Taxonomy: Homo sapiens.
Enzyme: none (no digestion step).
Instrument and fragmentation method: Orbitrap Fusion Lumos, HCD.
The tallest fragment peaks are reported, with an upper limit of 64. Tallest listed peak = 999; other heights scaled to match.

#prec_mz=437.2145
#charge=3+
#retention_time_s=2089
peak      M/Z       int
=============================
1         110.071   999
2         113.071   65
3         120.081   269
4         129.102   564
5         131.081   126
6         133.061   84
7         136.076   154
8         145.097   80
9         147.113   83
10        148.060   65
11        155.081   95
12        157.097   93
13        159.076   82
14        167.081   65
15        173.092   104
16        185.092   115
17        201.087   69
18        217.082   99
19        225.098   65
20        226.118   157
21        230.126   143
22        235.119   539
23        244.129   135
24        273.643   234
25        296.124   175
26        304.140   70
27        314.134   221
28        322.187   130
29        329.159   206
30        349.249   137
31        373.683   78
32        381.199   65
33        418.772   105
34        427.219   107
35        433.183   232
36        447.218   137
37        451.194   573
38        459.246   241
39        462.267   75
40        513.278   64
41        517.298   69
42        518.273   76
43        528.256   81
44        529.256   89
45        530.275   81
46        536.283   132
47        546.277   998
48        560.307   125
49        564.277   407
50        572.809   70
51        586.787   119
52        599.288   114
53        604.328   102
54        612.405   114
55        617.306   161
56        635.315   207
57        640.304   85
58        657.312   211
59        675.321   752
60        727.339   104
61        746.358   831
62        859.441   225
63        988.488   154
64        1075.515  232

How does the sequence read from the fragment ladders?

The precursor appears at m/z 437.2145 with charge 3+; its neutral mass is 1308.622 Da.

We read the y series from the C-terminus, starting from water plus a proton (19.018):
y2 322.187: +303.169 = possibly F + R (order not shown)
y3 459.246: +137.059 = H
y4 546.277: +87.031 = S
y5 675.321: +129.044 = E
y6 746.358: +71.037 = A
y7 859.441: +113.083 = L/I
y8 988.488: +129.047 = E
y9 1075.515: +87.027 = S
What is left from the last y ion to MH+: 234.11 = possibly A + Y, or F + S, or H + P (order not shown)

b series, reading in from the N-terminus, initial value a proton (1.007):
b2 235.119: +234.112 = possibly A + Y, or F + S, or H + P (order not shown)
b4 451.194: +216.075 = possibly C + L/I, or D + T, or E + S (order not shown)
b5 564.277: +113.083 = L/I
b6 635.315: +71.038 = A

Sequence with mass gaps: <234.112>SELAESH<303.169>. Each L may be isoleucine.

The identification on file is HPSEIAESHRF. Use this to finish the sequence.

The gap of 234.112 is HP, calculated 234.112.
The gap of 303.169 is RF, calculated 303.170.
Whole peptide: calculated 1308.621 Da, measured 1308.622.

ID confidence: confident, 99%
Peak identities: 322.187 y2 | 459.246 y3 | 230.126 y3++ | 546.277 y4 | 273.643 y4++ | 675.321 y5 | 746.358 y6 | 373.683 y6++ | 859.441 y7 | 988.488 y8 | 1075.515 y9 | 586.787 y10++ | 235.119 b2 | 451.194 b4 | 564.277 b5 | 635.315 b6 | 529.256 y4-NH3 | 657.312 y5-H2O | 329.159 y5-H2O++ | 304.140 b3-H2O | 433.183 b4-H2O | 617.306 b6-H2O | 536.283 a5 | 157.097 internal PS-CO | 167.081 internal PS-H2O | 173.092 internal AE-CO | 185.092 internal PS | 201.087 internal AE | 217.082 internal SE | 225.098 internal SH | 296.124 internal PSE-H2O | 314.134 internal PSE | 381.199 internal SHR | 427.219 internal PSEI | 110.071 imm H | 120.081 imm F